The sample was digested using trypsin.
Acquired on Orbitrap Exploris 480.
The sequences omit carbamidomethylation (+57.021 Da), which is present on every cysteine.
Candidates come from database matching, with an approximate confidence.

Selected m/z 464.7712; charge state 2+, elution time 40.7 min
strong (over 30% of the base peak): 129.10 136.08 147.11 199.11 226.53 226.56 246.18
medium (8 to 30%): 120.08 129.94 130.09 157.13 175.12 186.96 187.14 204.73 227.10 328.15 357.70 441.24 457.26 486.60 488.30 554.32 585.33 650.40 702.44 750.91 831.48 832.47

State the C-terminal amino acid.
Lysine (K).

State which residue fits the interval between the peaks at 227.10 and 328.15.
The residue matching the gap of 101.05 is threonine (T), residue mass 101.05.

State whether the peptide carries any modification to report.
No reportable modification.

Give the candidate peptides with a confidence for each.
PETLLEVK - 0.99

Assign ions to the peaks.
{"147.11": "y_1", "246.18": "y_2", "488.30": "y_4", "702.44": "y_6", "831.48": "y_7", "227.10": "b_2", "328.15": "b_3", "441.24": "b_4", "554.32": "b_5", "129.10": "y_1-H2O", "130.09": "y_1-NH3", "199.11": "a_2", "457.26": "internal ETLL"}

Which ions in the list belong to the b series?
b2, b3, b4 and b5.

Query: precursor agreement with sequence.
We calculate m/z 464.7711, so the error is +0.2 ppm.

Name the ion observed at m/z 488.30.
Ion: y_4. m/z: 488.30. Corresponds to the last 4 residues (LEVK), charge 1+.